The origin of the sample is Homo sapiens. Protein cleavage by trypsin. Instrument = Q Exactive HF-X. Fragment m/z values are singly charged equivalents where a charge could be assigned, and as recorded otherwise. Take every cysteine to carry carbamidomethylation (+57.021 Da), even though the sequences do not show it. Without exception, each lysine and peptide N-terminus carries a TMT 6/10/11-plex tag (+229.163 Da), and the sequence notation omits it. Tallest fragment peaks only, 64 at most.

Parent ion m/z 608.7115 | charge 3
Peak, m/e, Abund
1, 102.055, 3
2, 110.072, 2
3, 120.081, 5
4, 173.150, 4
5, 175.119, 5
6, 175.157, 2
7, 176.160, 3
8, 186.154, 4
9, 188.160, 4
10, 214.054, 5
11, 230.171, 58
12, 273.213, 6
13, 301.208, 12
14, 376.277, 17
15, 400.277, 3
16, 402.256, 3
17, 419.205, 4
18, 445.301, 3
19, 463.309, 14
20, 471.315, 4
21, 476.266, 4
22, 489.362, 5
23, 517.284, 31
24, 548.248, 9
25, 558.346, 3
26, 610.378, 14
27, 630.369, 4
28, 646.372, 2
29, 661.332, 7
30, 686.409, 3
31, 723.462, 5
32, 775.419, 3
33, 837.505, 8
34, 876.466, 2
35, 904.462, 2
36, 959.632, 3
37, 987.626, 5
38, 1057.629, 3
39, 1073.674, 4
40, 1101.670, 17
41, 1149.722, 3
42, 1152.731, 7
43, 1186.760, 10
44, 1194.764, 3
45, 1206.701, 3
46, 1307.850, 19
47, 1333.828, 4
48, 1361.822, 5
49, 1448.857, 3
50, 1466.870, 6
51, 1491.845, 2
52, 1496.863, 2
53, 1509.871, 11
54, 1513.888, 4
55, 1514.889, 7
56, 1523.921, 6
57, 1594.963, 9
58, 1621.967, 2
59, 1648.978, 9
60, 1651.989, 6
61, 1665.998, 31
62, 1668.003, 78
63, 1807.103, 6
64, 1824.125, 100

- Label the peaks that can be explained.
  120.081 = imm(F); 230.171 = whole tag; 273.213 = a1; 301.208 = b1; 376.277 = y1; 402.256 = b2; 445.301 = y2-18; 463.309 = y2; 517.284 = b3; 610.378 = y3; 630.369 = b4; 723.462 = y4; 837.505 = y5; 959.632 = a5; 987.626 = b5; 1073.674 = a6; 1101.670 = b6; 1194.764 = y6; 1307.850 = y7; 1333.828 = a8; 1361.822 = b8; 1448.857 = b9; 1523.921 = y9; 1824.125 = precursor

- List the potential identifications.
  ATDLKNLFSK (confidence 99%)